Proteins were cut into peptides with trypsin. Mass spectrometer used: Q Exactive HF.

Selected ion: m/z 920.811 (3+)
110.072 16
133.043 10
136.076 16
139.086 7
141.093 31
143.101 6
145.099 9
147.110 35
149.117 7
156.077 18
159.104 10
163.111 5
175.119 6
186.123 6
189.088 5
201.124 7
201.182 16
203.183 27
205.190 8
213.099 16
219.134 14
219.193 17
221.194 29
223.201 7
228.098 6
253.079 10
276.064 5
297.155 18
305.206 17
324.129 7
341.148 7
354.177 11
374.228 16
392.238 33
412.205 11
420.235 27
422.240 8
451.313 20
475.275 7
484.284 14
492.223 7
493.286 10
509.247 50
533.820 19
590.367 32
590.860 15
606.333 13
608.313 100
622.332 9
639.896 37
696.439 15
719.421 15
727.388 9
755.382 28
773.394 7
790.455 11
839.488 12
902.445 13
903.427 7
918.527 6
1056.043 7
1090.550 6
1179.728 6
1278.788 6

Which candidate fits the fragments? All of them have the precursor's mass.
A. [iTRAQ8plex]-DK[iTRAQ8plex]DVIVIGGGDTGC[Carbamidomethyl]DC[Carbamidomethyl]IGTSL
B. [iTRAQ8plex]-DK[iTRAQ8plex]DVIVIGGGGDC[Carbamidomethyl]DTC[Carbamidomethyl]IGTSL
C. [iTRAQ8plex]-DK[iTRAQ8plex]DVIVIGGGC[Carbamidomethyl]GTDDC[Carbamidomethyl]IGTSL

Result: A, [iTRAQ8plex]-DK[iTRAQ8plex]DVIVIGGGDTGC[Carbamidomethyl]DC[Carbamidomethyl]IGTSL.

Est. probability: 99%
Labelled peaks:
133.043: immonium C(cam)
201.124: y2-H2O
219.134: y2
392.238: a1
420.235: b1
475.275: b3-H2O^2+
484.284: b3^2+
533.820: b4^2+
590.367: b5^2+
639.896: b6^2+
696.439: b7^2+
839.488: b11^2+
918.527: b13^2+
1056.043: b15^2+
1179.728: b5
1278.788: b6